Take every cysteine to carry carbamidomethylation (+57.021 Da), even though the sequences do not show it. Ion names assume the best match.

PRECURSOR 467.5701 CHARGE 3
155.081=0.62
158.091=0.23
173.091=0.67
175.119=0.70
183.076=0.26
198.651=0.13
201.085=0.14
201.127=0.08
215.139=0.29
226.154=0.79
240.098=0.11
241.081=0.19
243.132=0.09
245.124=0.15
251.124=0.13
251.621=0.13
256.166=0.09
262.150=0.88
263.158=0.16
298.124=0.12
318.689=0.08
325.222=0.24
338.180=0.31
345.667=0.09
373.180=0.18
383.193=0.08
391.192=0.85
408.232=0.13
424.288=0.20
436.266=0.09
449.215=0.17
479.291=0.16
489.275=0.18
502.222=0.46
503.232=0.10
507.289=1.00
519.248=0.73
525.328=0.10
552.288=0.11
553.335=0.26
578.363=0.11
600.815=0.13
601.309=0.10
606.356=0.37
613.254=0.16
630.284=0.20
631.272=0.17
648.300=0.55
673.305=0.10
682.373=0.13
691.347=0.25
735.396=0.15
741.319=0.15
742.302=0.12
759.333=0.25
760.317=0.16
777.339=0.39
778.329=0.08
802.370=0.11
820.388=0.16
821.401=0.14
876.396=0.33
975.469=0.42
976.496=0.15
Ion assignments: y1 +R = 175.119; y2 +S = 262.150; y3 +E = 391.192; y4 +Q = 519.248; y5 +E = 648.300; y6 +E = 777.339; y7 +V = 876.396; y8 +V = 975.469; y9(2+) +K = 552.288; y10(2+) +P = 600.815; b2 +EA = 201.085; b5(2+) +PKV = 263.158; y1-NH3 = 158.091; y2-NH3 = 245.124; y3-H2O = 373.180; y4-NH3 = 502.222; y4-H2O(2+) = 251.124; y4-NH3(2+) = 251.621; y5-H2O = 630.284; y5-NH3 = 631.272; y6-H2O = 759.333; y6-NH3 = 760.317; b2-H2O = 183.076; b4-H2O = 408.232; b5-H2O = 507.289; b6-H2O = 606.356; b7-H2O = 735.396; a2 = 173.091; PK internal = 226.154; PKV internal = 325.222; PKVV internal = 424.288; PKVVE internal = 553.335; PKVVEE internal = 682.373
First choice: EAPKVVEEQESR [secure]
Modified residues: none | Elemental formula: C58H97N17O23 | Calculated mass: 1399.6943 Da | Error: -4.2 ppm | Bond coverage: 10 of 11

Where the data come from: Sample organism: Homo sapiens. Conditions of this sample: material: cord blood plasma. The proteins were cleaved with trypsin. Fragmentation: HCD; instrument: Orbitrap Fusion Lumos.